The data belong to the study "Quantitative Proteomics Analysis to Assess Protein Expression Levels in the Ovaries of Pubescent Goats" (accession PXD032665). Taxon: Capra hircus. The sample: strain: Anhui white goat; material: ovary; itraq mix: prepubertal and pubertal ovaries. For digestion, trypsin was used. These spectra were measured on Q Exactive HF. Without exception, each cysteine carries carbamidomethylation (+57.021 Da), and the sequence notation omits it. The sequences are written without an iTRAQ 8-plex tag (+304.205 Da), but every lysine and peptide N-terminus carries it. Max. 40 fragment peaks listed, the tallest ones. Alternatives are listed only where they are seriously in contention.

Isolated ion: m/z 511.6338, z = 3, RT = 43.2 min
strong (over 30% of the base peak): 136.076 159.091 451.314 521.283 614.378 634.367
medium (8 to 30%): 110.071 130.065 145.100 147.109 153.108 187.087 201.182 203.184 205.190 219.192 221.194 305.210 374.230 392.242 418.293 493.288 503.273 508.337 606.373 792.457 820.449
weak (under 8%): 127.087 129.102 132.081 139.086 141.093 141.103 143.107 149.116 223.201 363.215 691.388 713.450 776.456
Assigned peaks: y(1) = 451.31, y(2) = 614.38, y(3) = 713.45, b(1) = 392.24, b(2) = 521.28, b(3) = 634.37, b(4) = 820.45, b(2)-H2O = 503.27, a(2) = 493.29, a(3) = 606.37, imm. Y = 136.08, imm. W = 159.09, whole tag = 305.21
Match: SELWVYK
P(correct): 99%
Other contenders: none
Molecular formula: C59[13C]14H113N15[15N]2O18
Theoretical neutral mass: 1531.8860 Da
Precursor error: -4.2 ppm
Matched intensity: 58%
Backbone bonds with an ion: 6 of 6
Taxon: Capra hircus
Precursor neutral mass: 1531.880 Da
Residues whose order the peaks leave open: none